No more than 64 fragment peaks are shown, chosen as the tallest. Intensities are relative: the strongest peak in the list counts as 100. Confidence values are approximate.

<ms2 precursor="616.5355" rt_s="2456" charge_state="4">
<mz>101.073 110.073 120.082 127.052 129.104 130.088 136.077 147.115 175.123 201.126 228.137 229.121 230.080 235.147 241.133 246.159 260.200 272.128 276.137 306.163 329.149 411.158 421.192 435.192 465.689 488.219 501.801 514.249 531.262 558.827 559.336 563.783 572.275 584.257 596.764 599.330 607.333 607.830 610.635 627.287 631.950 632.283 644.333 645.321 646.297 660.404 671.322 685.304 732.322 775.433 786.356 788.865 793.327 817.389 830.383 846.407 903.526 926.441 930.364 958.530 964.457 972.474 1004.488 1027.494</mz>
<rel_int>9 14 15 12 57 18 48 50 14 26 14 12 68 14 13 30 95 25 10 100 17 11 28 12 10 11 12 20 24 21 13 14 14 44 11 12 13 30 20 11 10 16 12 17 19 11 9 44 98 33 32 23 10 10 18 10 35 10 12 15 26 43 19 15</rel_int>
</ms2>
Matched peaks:
| m/z | ion |
|---|---|
| 175.123 | y1 |
| 306.163 | y2 |
| 421.192 | y3 |
| 584.257 | y4 |
| 685.304 | y5 |
| 786.356 | y6 |
| 272.128 | b3 |
| 435.192 | b4 |
| 671.322 | b6 |
| 646.297 | b11++ |
| 732.322 | b13++ |
| 788.865 | b14++ |
| 830.383 | b15-H2O++ |
| 110.073 | immonium H |
| 136.077 | immonium Y |
Best match: GDVYVHGYREDGDITTTYDMR - near certain
Precursor error: +13.0 ppm | Matched intensity: 34% | Backbone bonds with an ion: 12 of 20
Probably mixed in: DNVKDTIADLK, 2+, precursor 616.34. Ions: y1 147.115, b2 230.080, y2 260.200, b3 329.149, b5 572.275, y6 660.404, y7 775.433, y8 903.526, b9 972.474

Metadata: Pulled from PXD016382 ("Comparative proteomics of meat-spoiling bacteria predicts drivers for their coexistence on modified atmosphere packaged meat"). Conditions of this sample: material: bacterial cells; medium: meat simulation medium; time: exponential growth phase. The proteins were cleaved with trypsin. Precursors were fragmented using HCD; instrument: Q Exactive HF-X.